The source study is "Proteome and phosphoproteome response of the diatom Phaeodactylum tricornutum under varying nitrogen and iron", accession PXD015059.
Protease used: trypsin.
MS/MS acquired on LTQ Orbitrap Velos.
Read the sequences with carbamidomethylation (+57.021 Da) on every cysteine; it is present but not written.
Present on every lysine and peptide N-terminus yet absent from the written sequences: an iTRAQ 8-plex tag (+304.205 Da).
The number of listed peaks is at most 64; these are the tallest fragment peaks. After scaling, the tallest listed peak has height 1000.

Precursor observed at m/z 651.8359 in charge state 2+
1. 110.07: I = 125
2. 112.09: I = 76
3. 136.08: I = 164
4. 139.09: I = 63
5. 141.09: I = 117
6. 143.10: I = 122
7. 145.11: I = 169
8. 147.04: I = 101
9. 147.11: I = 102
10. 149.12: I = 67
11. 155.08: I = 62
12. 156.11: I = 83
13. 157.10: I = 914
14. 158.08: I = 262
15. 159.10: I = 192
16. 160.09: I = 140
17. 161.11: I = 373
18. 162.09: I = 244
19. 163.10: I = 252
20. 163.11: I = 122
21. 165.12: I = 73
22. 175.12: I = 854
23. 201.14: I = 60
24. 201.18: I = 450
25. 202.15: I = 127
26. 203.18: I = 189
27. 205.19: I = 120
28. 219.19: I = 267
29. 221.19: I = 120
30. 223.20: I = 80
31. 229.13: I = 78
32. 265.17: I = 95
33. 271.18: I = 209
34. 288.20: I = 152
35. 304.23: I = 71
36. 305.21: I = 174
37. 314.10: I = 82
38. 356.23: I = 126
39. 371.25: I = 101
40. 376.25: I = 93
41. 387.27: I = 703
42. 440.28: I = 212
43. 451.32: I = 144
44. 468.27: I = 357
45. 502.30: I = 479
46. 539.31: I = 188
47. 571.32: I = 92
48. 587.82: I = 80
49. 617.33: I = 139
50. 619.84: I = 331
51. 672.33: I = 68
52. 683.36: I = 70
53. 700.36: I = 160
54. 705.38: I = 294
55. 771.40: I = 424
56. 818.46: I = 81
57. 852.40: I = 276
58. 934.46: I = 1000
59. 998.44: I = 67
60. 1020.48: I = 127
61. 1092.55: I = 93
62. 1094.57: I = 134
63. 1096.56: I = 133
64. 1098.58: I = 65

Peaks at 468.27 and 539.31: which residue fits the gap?
The gap comes to 71.04. The residue that fits is alanine (A), residue mass 71.04.

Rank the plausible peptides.
YAM[+15.9949]DDVLR, confident

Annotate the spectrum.
  175.12 y1
  387.27 y3
  502.30 y4
  771.40 y7-CH4SO
  468.27 b1
  619.84 precursor-CH4SO^2+
  852.40 b5-CH4SO
  440.28 a1
  271.18 y2-NH3
  539.31 b2
  136.08 imm Y
  700.36 y6-CH4SO
  288.20 y2
  617.33 y5
  112.09 imm R-NH3

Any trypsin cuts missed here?
No missed cleavages.

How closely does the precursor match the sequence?
The calculated value is m/z 651.8369, and the resulting error is -1.5 ppm.